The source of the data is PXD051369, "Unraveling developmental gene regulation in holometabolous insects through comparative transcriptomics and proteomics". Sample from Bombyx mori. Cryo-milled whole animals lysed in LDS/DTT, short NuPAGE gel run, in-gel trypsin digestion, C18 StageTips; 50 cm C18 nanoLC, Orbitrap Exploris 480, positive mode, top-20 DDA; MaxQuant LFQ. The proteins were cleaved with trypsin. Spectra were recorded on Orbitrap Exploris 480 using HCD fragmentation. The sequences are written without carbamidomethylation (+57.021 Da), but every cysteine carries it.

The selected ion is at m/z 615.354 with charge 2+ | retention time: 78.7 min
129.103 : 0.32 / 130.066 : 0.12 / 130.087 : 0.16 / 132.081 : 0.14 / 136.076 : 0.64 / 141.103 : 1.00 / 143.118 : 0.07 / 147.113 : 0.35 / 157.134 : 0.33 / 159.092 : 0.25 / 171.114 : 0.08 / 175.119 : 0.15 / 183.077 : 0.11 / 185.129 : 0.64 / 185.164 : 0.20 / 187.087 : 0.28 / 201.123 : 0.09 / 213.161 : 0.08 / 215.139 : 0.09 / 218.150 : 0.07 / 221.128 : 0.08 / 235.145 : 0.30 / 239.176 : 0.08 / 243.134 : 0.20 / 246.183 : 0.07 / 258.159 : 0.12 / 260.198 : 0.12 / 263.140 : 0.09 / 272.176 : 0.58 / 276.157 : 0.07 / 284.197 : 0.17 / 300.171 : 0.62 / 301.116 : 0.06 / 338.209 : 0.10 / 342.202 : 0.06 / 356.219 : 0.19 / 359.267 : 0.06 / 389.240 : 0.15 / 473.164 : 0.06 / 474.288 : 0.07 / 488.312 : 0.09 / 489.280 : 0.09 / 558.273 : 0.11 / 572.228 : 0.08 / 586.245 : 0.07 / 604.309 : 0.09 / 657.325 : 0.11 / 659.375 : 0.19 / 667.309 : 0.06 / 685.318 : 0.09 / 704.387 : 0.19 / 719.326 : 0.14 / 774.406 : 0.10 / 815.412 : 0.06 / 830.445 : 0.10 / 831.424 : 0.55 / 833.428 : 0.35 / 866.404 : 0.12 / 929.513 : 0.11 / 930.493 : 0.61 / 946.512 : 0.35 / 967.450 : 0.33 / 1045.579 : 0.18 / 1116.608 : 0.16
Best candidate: IAVLESEVLEK
Conf.: 0.99
Chemical formula: C55H96N12O19; Theoretical neutral mass: 1228.6915 Da; Matched intensity: 33%; Neutral mass: 1228.693 Da; Residues whose order the peaks leave open: S6-E7
Explained peaks: 129.103 is y1-H2O+, 130.087 is y1-NH3+, 147.113 is y1+, 157.134 is a2+, 185.129 is b2+, 276.157 is y2+, 284.197 is b3+, 300.171 is y5-H2O++, 342.202 is int. VLE, 389.240 is y3+, 488.312 is y4+, 704.387 is y6+, 815.412 is y7-H2O+, 833.428 is y7+, 946.512 is y8+, 1045.579 is y9+, 1116.608 is y10+